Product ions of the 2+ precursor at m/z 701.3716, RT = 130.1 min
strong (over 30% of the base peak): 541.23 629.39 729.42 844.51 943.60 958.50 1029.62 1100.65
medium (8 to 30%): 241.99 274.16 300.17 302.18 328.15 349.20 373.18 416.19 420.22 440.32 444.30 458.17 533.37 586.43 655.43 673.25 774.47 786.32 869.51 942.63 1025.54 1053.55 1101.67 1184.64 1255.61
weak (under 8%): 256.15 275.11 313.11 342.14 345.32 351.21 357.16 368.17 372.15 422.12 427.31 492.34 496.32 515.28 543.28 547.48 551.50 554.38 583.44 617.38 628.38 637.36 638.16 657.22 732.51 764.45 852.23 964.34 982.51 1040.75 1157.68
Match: MGIAANDPVLAMAK
ID confidence: secure
Mods: none
Elemental formula: C60H104N16O18S2
Matched intensity: 60%
Bond coverage: 10 of 13
Measured neutral mass: 1400.729 Da
Order taken from the database: M1-I3, P8-V9
Identified fragments:
m/z 958.50: y9
m/z 729.42: y7
m/z 1029.62: y10
m/z 1100.65: y11
m/z 844.51: y8
m/z 541.23: b6-NH3
m/z 349.20: y3
m/z 673.25: b7
m/z 416.19: a5
m/z 420.22: y4
m/z 302.18: b3
m/z 533.37: y5
m/z 1101.67: y11 isotope
m/z 444.30: b5
m/z 869.51: b9
m/z 1184.64: b12
m/z 1025.54: a11
m/z 1053.55: b11
m/z 1255.61: b13
m/z 373.18: b4
m/z 274.16: a3
m/z 345.32: a4
m/z 982.51: b10

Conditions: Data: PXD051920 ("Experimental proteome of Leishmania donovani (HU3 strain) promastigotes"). Species of origin: Leishmania donovani. Sample conditions: strain: HU3; material: promastigote cells; time: mid-logarithmic growth phase; medium: RPMI with 10% fetal bovine serum and hemin. Digestion: trypsin. Acquisition instrument: LTQ Orbitrap Velos. The fragment scans are low resolution (about ±0.5 m/z).